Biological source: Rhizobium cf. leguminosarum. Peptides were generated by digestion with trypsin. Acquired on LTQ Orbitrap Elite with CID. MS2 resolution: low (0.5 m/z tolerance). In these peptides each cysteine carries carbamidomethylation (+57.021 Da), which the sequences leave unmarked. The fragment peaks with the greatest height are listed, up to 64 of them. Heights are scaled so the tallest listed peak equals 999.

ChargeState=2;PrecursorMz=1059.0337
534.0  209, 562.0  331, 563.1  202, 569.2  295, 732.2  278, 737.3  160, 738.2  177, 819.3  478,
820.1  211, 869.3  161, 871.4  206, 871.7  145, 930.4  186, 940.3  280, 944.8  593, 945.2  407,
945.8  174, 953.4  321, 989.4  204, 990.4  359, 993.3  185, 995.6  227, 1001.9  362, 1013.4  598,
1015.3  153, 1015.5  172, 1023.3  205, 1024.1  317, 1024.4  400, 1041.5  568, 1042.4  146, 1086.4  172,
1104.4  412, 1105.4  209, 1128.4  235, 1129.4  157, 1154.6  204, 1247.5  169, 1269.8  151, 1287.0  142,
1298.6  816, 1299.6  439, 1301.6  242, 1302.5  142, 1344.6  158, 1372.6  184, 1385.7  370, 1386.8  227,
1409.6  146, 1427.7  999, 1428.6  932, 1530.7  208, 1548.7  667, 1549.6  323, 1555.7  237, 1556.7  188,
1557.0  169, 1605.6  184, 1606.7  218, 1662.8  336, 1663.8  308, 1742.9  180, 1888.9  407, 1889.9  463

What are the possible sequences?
{"DPYWKPLIDGISYGGPEPL": 0.99}

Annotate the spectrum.
m/z 569.2: y6+
m/z 732.2: y7+
m/z 819.3: y8+
m/z 989.4: y10+
m/z 1104.4: y11+
m/z 1427.7: y14+
m/z 1555.7: y15+
m/z 953.4: y17++
m/z 1001.9: y18++
m/z 562.0: b4+
m/z 1013.4: b8+
m/z 1128.4: b9+
m/z 1298.6: b11+
m/z 1385.7: b12+
m/z 1548.7: b13+
m/z 1605.6: b14+
m/z 1662.8: b15+
m/z 1888.9: b17+
m/z 944.8: b17++
m/z 1086.4: y11-H2O+
m/z 1409.6: y14-H2O+
m/z 1530.7: b13-H2O+
m/z 871.4: y16++ or b16-H2O++
m/z 820.1: y8+ isotope
m/z 1105.4: y11+ isotope
m/z 1129.4: b9+ isotope
m/z 1299.6: b11+ isotope
m/z 1386.8: b12+ isotope
m/z 1428.6: y14+ isotope
m/z 1549.6: b13+ isotope
m/z 1556.7: y15+ isotope
m/z 1606.7: b14+ isotope
m/z 1663.8: b15+ isotope
m/z 1889.9: b17+ isotope

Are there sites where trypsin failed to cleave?
No, none.